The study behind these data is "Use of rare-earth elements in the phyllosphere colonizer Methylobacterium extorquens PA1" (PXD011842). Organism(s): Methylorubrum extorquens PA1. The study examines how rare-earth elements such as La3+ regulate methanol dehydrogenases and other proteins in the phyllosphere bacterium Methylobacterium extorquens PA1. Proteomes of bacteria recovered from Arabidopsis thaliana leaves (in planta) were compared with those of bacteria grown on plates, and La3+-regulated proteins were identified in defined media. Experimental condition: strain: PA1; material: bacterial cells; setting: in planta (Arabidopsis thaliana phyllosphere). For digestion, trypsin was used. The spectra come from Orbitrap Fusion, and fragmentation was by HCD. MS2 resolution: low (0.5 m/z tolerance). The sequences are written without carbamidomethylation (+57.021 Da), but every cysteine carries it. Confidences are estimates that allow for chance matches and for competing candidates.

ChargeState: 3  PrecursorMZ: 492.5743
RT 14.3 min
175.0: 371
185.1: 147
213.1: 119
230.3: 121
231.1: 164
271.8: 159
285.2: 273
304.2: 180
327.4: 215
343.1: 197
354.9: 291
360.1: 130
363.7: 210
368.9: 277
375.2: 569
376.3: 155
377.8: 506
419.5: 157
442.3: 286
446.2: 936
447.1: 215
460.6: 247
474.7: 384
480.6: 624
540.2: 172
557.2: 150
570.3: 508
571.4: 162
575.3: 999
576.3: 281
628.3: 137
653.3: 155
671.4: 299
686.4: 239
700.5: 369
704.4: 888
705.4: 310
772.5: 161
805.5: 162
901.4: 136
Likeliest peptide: ADRVQTTEEAAER
Confidence: 99%
PTMs: none | Mass error: -0.1 ppm | Intensity explained: 64% | Bonds covered: 9 of 12 | From protein: DUF1508 domain-containing protein (BK022_15025, A0A1S1P5Y1) | Residues: 37-49 | Measured neutral mass: 1474.701 Da
Peak annotations: y1 at 175.0; y2 at 304.2; y3 at 375.2; y4 at 446.2; y5 at 575.3; y6 at 704.4; y7 at 805.5; b3 at 343.1; b5 at 570.3; b6 at 671.4; b7 at 772.5; b8 at 901.4; b6-H2O at 653.3; b6-H2O^2 at 327.4; b7-H2O^2 at 377.8; b4 or b8-H2O^2 at 442.3; y3+i at 376.3; y4+i at 447.1; b5+i at 571.4; y5+i at 576.3; y6+i at 705.4